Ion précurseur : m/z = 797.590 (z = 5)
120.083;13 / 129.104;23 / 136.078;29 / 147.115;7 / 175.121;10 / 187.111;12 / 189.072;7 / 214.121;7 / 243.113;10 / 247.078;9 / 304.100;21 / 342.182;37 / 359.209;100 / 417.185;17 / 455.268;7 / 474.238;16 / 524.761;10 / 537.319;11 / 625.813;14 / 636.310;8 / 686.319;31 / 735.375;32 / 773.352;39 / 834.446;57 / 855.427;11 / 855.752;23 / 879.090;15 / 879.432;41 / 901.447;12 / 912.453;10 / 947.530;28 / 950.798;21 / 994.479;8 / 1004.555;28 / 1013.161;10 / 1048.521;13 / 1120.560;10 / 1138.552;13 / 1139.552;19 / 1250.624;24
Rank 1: AGYTDKVVIGMDVAASEFFRSGKYDLDFKSPDDPSR, probability 0.90
Elemental formula: C177H267N45O58S; Calculated monoisotopic mass: 3982.9047 Da; Explained intensity: 73%; Bonds covered: 15 of 35; Source protein: Alpha-enolase (ENO1, P06733); Residues: 234-269; Precursor neutral mass: 3982.914 Da; Stretches of unproven order: A1-K6, M11-D12, A15-D27, P31-D32, P34-S35
Fragment annotation:
mz,ion
120.08,imm(F)
136.08,imm(Y)
175.12,y1+
189.07,int. GM
247.08,int. MD
304.10,int. GMD
342.18,y3-NH3+
359.21,y3+
417.19,int. IGMD
474.24,y4+
524.76,y9++
625.81,b12++
636.31,b6+
686.32,y6+
735.38,b7+
773.35,y7+
834.45,b8+
855.43,y22+++
879.09,y23+++
901.45,y8+
947.53,b9+
1004.56,b10+
1013.16,y27+++
1048.52,y9+
1250.62,b12+

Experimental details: The sample under study is from Homo sapiens. The protease used was trypsin. Fragmentation: HCD.